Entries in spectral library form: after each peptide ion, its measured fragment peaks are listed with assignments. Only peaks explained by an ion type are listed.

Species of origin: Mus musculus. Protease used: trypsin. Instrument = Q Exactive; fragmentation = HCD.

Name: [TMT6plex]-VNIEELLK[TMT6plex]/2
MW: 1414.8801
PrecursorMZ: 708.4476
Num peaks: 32
102.055 2 E immonium
200.140 3 int NI-28
228.135 2 int NI
230.170 100 intact tag
259.093 2 int EE
301.244 23 a1
329.239 26 b1
357.177 2 int NIE
372.177 2 int IEE
376.276 43 y1
415.288 5 a2
443.282 29 b2
486.221 3 int NIEE
487.309 2 y6(2+)
489.361 17 y2
528.372 10 a3
556.367 8 b3
602.444 11 y3
657.413 4 a4
685.408 14 b4
699.937 4 p-17(2+)
731.487 9 y4
786.457 3 a5
814.451 23 b5
842.521 2 y5-18
860.530 8 y5
899.541 2 a6
927.535 15 b6
973.617 3 y6
1040.620 7 b7
1070.634 2 y7-17
1087.659 5 y7
Posterior probability: 99%